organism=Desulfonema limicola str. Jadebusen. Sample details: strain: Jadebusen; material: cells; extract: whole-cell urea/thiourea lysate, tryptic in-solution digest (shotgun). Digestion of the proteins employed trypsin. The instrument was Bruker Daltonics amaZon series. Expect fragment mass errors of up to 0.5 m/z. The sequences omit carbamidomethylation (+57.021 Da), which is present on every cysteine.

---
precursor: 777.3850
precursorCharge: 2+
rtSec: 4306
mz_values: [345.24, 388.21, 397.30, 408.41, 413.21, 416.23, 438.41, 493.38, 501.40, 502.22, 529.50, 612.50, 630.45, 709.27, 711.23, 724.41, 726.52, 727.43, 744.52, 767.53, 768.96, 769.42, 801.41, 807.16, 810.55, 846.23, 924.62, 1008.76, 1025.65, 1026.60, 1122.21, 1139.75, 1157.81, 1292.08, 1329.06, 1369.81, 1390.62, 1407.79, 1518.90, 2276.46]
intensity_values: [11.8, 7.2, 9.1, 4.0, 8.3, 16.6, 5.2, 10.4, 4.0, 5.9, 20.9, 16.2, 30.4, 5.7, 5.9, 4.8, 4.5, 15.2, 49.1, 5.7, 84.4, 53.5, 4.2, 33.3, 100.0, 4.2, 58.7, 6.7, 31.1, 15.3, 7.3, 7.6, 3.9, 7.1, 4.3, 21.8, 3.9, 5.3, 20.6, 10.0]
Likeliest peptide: ALCAITNPTTNSYK
Confidence: near certain
Formula: C66H108N18O23S
Monoisotopic mass: 1552.7555 Da
Share of listed intensity explained: 59%
Backbone bonds with an ion: 8 of 13
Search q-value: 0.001
Peak assignments: 397.30 is y3, 810.55 is y7, 924.62 is y8, 1025.65 is y9, 1369.81 is y12, 345.24 is b3, 416.23 is b4, 529.50 is b5, 630.45 is b6, 744.52 is b7, 1157.81 is b11, 1407.79 is b13, 493.38 is y4-H2O, 726.52 is b7-H2O, 727.43 is b7-NH3, 1139.75 is b11-H2O, 1390.62 is b13-NH3, 388.21 is a4, 501.40 is a5, 612.50 is b6-H2O or y5